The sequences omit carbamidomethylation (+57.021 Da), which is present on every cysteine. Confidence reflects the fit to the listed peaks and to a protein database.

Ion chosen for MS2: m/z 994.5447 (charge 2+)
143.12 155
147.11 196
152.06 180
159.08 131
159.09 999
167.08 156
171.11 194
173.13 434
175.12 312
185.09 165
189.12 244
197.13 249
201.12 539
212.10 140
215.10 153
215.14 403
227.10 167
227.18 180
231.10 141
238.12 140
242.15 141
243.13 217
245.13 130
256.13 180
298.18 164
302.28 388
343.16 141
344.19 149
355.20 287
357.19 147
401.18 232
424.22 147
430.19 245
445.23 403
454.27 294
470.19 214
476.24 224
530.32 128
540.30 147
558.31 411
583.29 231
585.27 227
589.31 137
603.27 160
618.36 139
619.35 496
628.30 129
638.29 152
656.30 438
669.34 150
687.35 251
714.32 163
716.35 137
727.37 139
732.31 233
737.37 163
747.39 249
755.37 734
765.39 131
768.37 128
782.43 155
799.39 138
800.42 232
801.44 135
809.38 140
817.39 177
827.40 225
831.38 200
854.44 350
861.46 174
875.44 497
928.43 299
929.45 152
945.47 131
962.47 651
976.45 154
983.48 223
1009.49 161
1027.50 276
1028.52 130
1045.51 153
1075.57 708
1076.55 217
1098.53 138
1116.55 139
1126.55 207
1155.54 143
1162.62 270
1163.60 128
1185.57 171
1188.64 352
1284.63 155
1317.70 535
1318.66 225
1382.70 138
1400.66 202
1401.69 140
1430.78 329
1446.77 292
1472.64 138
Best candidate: ITTELIEIISGASALEEAK
Est. probability: 0.99
Mods: none
Calculated monoisotopic mass: 1987.0725 Da
Precursor error: +1.2 ppm
Share of listed intensity explained: 28%
Bonds covered: 12 of 18
Labelled peaks:
| m/z | ion |
|---|---|
| 147.11 | y1 |
| 197.13 | b2-H2O |
| 201.12 | y2-NH3 |
| 215.14 | b2 |
| 298.18 | b3-H2O |
| 445.23 | b4 |
| 476.24 | y4 |
| 530.32 | a5 |
| 540.30 | b5-H2O |
| 558.31 | b5 |
| 589.31 | y5 |
| 747.39 | y7 |
| 782.43 | b7-H2O |
| 800.42 | b7 |
| 875.44 | y9 |
| 962.47 | y10 |
| 1075.57 | y11 |
| 1188.64 | y12 |
| 1317.70 | y13 |
| 1430.78 | y14 |

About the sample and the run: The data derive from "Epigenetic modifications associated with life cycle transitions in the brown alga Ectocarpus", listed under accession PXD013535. Sample species: Ectocarpus siliculosus. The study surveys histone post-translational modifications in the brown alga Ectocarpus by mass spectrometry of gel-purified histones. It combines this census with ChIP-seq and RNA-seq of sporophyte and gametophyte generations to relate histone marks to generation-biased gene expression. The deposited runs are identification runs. The peptides come from proteins digested with trypsin. Fragmentation was carried out by HCD, with Q Exactive HF-X as the instrument.